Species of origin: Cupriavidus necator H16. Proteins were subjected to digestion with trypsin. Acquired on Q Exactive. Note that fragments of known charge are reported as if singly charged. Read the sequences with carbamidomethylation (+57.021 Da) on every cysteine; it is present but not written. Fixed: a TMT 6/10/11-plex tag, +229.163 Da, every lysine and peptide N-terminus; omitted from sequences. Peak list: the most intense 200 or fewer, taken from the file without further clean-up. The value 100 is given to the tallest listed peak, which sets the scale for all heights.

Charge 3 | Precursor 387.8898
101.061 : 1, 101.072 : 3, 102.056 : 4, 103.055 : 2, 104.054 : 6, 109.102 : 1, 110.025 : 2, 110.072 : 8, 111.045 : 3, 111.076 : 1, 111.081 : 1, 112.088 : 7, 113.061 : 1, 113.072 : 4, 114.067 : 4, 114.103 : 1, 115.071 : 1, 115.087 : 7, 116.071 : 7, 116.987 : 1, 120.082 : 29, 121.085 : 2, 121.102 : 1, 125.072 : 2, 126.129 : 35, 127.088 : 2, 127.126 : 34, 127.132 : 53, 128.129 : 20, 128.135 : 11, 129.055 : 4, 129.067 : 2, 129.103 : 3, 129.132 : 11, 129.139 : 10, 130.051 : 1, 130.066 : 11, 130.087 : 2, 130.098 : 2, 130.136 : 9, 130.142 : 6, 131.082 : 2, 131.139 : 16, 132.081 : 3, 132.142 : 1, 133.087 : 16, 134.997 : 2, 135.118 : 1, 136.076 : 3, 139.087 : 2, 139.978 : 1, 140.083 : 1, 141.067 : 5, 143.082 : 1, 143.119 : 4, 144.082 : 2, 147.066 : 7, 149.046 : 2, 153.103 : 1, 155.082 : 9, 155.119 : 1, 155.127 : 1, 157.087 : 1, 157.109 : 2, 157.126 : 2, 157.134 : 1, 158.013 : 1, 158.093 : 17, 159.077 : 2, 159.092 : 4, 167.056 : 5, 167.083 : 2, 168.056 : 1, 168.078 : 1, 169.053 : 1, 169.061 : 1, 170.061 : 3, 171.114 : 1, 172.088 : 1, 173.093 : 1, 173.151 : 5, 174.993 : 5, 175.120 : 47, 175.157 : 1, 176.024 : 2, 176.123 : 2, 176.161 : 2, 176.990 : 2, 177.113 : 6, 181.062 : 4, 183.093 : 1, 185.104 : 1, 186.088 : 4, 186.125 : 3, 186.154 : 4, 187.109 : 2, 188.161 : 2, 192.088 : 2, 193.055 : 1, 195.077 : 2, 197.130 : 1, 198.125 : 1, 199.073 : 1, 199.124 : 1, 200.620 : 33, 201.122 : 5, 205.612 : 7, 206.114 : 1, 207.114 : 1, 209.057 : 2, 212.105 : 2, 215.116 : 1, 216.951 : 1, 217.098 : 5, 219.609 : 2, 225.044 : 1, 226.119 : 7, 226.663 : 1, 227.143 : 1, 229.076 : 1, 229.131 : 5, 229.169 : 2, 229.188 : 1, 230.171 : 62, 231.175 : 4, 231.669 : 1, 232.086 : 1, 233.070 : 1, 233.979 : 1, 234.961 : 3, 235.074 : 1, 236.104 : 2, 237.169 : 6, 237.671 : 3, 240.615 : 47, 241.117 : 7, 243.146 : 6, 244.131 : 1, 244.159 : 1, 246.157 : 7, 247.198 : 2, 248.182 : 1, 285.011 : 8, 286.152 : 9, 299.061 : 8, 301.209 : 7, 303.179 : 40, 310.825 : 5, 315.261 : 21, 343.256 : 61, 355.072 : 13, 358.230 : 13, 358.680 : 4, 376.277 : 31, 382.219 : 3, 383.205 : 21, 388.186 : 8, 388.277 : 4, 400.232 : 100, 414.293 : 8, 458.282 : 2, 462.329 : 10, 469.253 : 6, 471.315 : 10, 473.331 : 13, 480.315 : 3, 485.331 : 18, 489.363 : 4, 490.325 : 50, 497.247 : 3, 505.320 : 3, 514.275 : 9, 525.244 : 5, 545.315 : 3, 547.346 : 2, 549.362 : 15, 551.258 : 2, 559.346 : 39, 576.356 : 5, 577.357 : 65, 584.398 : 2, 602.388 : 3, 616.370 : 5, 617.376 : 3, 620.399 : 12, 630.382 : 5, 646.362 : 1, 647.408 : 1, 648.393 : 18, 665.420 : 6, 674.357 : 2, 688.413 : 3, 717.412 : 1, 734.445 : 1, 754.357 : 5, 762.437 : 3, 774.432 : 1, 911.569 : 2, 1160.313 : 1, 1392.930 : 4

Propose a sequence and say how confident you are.
LFSANPGAR
Confidence: 99%
Also possible: n/a

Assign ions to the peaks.
ion	m/z
y(1)	175.120
y(2)	246.157
y(3)	303.179
y(4)	400.232
y(4)²⁺	200.620
y(5)	514.275
b(1)	343.256
b(2)	490.325
b(3)	577.357
b(4)	648.393
b(5)	762.437
y(1)-H2O	157.109
y(1)-NH3	158.093
y(2)-NH3	229.131
y(3)-NH3	286.152
y(4)-NH3	383.205
y(5)-NH3	497.247
b(3)-H2O	559.346
b(4)-H2O	630.382
a(1)	315.261
a(2)	462.329
a(3)	549.362
a(4)	620.399
a(5)	734.445
prec-NH3³⁺	382.219
int GA-CO	101.072
int PG-CO	127.088
int GA	129.067
int SA-CO	131.082
int SA-H2O	141.067
int PG	155.082
int SA	159.077
int AN	186.088
int NP	212.105
int PGA	226.119
imm(R-NH3)	112.088
imm(F)	120.082
cleaved tag	230.171
reporter	126.129
reporter	127.126
reporter	127.132
reporter	128.129
reporter	128.135
reporter	129.132
reporter	129.139
reporter	130.136
reporter	130.142
reporter	131.139
imm(F)+i	121.085
reporter+i	132.142
y(1)+i	176.123
y(4)²⁺+i	201.122
cleaved tag+i	231.175